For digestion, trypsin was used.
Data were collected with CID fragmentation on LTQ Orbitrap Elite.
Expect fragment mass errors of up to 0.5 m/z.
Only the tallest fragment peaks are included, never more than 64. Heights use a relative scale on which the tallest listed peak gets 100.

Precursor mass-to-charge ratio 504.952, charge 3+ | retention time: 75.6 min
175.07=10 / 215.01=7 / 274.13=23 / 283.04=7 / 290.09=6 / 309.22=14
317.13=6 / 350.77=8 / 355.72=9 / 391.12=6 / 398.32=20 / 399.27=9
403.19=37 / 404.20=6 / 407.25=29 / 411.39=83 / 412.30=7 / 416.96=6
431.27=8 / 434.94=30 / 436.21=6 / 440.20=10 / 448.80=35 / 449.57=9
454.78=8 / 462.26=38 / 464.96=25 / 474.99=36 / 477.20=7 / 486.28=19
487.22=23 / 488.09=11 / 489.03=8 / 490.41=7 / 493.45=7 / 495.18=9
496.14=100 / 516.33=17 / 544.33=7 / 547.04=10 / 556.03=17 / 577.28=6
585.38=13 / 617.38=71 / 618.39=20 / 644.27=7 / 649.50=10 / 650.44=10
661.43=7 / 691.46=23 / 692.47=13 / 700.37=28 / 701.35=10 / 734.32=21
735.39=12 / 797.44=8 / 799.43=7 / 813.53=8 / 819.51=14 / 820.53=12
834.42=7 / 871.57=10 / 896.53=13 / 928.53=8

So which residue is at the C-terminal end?
R, arginine.

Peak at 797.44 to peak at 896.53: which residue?
Gap of 99.09 observed, consistent with residue mass 99.07 for valine (V).

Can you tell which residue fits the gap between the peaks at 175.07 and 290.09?
Difference 115.02, in line with aspartate (D) (residue mass 115.03).

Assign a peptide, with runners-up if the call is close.
SKGNVVDPVTLIDR
Est. probability: 0.99

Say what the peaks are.
y1 175.07 | y2 290.09 | y5++ 309.22 | b7++ 350.77 | y3 403.19 | y3 13C 404.20 | y7++ 407.25 | b9++ 448.80 | y8++ 464.96 | b5 486.28 | b10-H2O++ 490.41 | y4 516.33 | b11-H2O++ 547.04 | b11++ 556.03 | b6 585.38 | y5 617.38 | y5 13C 618.39 | y12++ 649.50 | b7 700.37 | b7 13C 701.35 | b8 797.44 | y7 813.53 | b9 896.53 | y8 928.53